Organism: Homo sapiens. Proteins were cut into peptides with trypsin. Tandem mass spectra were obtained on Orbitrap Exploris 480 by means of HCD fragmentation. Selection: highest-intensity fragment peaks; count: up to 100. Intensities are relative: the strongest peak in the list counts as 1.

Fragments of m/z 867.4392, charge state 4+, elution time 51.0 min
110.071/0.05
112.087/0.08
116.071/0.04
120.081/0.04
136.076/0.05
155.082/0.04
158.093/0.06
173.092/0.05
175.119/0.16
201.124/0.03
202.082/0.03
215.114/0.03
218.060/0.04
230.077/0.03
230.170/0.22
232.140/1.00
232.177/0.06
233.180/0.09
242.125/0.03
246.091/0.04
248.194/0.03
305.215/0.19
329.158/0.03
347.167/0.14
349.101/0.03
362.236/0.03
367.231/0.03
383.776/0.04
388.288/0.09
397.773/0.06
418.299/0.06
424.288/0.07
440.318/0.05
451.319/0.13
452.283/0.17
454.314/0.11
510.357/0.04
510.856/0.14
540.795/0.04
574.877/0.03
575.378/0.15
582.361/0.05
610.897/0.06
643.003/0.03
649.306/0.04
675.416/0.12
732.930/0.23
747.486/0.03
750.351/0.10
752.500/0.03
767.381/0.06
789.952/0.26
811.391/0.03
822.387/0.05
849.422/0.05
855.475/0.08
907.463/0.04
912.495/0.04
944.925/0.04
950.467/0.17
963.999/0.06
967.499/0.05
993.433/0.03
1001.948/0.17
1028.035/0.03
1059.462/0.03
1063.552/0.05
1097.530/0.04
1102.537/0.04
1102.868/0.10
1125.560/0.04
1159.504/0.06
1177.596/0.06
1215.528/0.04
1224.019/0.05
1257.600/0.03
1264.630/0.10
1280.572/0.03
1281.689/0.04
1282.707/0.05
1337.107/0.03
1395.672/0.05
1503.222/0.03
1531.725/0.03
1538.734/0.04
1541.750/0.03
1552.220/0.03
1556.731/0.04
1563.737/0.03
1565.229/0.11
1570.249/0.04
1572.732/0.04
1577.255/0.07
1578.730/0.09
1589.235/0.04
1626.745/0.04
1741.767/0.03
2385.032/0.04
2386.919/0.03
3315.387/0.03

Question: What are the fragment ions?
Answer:
imm(R-NH3): 112.09
imm(Y): 136.08
y1-NH3: 158.09
y1: 175.12
internal-TV: 201.12
internal-SN: 202.08
y2-NH3: 215.11
internal-NC: 218.06
internal-DN: 230.08
y2: 232.14
internal-NM: 246.09
whole tag: 305.22
y3-H2O: 329.16
y3: 347.17
internal-MNC: 349.10
b1: 362.24
b2²⁺: 397.77
b3²⁺: 454.31
b4²⁺: 510.86
y9²⁺: 540.80
b5²⁺: 575.38
b6²⁺: 610.90
y5-NH3: 649.31
b7²⁺: 675.42
b8²⁺: 732.93
y6-NH3: 750.35
y6: 767.38
b9²⁺: 789.95
y14²⁺: 822.39
y7-NH3: 849.42
b10²⁺: 855.48
b11²⁺: 912.50
y16²⁺: 944.93
y8-NH3: 950.47
b12²⁺: 964.00
y8: 967.50
y17-NH3²⁺: 993.43
y17²⁺: 1001.95
b13²⁺: 1028.04
y18²⁺: 1059.46
y9-NH3: 1063.55
y20²⁺: 1159.50
y10-NH3: 1177.60
y21²⁺: 1224.02
y11-NH3: 1264.63
y22²⁺: 1280.57
y23²⁺: 1337.11
y12-NH3: 1395.67
y14-NH3: 1626.75

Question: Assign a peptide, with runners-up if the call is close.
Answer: (+304.21)-GK(+304.21)LIEAEDNMNCQMSNITVTYRDGR (prob. 0.99)

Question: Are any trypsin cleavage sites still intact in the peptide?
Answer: No cut occurred after K2 and R22, so the count is 2.

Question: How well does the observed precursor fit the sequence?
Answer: m/z calculated: 867.4398. Resulting error: -0.7 ppm.

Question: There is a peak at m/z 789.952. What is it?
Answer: m/z 789.952 is identified as b9²⁺, representing the first 9 residues (GKLIEAEDN), charge 2+.